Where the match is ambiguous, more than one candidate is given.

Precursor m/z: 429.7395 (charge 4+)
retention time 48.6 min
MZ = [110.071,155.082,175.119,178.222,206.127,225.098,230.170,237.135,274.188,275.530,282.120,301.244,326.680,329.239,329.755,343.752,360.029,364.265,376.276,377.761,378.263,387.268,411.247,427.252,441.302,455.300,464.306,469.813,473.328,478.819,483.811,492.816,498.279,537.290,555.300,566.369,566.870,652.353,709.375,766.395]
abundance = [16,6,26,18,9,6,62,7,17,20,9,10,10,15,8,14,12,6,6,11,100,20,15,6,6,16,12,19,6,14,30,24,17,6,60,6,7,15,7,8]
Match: [TMT6plex]-VK[TMT6plex]S[Phospho]PGGPGSHVR
Match confidence: 99%
Elemental formula: C66[13C]8H125N20[15N]2O22P; Theoretical neutral mass: 1714.9285 Da; Precursor mass error: +0.2 ppm; Cleavages seen: 11 of 11; Taxon: Mus musculus; Precursor neutral mass: 1714.929 Da; Residues whose order the peaks leave open: none
Fragment matches:
mz,ion
110.07,immonium H
155.08,internal-PG
175.12,y(1)
206.13,y(3)^2+
225.10,internal-SH
230.17,cleaved tag
237.14,internal-HV
274.19,y(2)
282.12,internal-GSH
301.24,a(1)
326.68,y(6)^2+
329.24,b(1)
343.75,b(2)^2+
378.26,b(3)-H3PO4^2+
411.25,y(3)
427.25,b(3)^2+
455.30,b(5)-H3PO4^2+
483.81,b(6)-H3PO4^2+
498.28,y(4)
537.29,y(5)-H2O
555.30,y(5)
652.35,y(6)
709.38,y(7)
766.40,y(8)

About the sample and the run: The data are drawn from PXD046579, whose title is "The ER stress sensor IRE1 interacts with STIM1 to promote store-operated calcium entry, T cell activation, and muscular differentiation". The sample was obtained from Mus musculus. Conditions of this sample: strain: mouse embryonic fibroblasts; material: cells; medium: 25 mM glucose medium; extract: Fe-NTA phosphopeptide enrichment; mixed genotypes: IRE1 knockout and IRE1 knockout with IRE1-HA re-expression. The peptides come from proteins digested with trypsin. Run on Orbitrap Fusion Lumos, fragmented with HCD.